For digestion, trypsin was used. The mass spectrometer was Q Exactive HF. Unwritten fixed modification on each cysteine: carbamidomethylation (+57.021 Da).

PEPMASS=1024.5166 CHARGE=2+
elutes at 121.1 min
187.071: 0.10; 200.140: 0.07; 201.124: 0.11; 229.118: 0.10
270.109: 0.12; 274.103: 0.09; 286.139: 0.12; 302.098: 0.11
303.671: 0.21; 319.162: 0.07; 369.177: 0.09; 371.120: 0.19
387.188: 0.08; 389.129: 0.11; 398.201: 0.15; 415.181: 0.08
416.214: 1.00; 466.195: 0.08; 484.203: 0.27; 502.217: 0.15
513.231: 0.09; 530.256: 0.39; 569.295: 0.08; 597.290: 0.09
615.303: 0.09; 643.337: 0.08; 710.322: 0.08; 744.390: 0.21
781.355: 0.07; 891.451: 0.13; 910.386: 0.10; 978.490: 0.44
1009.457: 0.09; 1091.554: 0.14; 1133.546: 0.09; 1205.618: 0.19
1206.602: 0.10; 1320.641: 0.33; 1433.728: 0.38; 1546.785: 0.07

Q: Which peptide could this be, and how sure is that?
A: IDGESILDNISFTLNPGDK, high, 99%

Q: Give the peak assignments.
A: {"y3": 319.16, "y4": 416.21, "y5": 530.26, "y6": 643.34, "y7": 744.39, "y8": 891.45, "y9": 978.49, "y11": 1205.62, "y12": 1320.64, "y13": 1433.73, "b2": 229.12, "b3": 286.14, "b4": 415.18, "b5": 502.22, "b6": 615.30, "y4-H2O": 398.20, "y5-NH3": 513.23, "b5-H2O": 484.20, "b6-H2O": 597.29, "a2": 201.12, "a4": 387.19, "int GE": 187.07, "int PGD": 270.11, "int GES": 274.10, "int DGE": 302.10, "int DGES": 389.13}

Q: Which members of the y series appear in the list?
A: y3, y4, y5, y6, y7, y8, y9, y11, y12 and y13.

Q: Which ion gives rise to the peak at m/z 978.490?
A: You are looking at y9 at m/z 978.490, which corresponds to the last 9 residues (SFTLNPGDK), charge 1+.

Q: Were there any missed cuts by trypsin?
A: No, none.